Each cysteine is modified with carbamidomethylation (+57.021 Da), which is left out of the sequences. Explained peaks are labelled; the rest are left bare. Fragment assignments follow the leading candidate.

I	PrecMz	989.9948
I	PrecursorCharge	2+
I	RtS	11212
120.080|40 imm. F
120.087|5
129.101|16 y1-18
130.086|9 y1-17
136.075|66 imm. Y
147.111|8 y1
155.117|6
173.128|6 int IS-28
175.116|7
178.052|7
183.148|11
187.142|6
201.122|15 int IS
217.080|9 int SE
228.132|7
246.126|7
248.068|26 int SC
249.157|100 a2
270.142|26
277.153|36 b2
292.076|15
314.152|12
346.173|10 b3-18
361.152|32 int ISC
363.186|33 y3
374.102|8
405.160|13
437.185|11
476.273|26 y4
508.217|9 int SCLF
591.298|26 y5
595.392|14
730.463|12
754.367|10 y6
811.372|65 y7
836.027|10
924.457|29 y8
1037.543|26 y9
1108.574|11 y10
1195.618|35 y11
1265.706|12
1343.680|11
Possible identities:
- YISCLFSALLGYDISEK 0.99
Modifications: only the fixed ones
Molecular formula: C91H139N19O28S
Bond coverage: 11 of 16
From protein: Popeye domain-containing protein 2 (POPDC2, Q9HBU9)
Organism: Homo sapiens
Measured neutral mass: 1977.975 Da

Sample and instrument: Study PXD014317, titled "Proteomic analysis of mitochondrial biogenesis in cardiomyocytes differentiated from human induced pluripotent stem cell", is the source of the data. Organisms in this study: Homo sapiens and Mus musculus. Experimental condition: material: iPSC-derived cardiomyocytes; time: day 115 of differentiation; extract: mitochondria-enriched protein extract. Proteolysis: trypsin. The mass spectrometer was Q Exactive.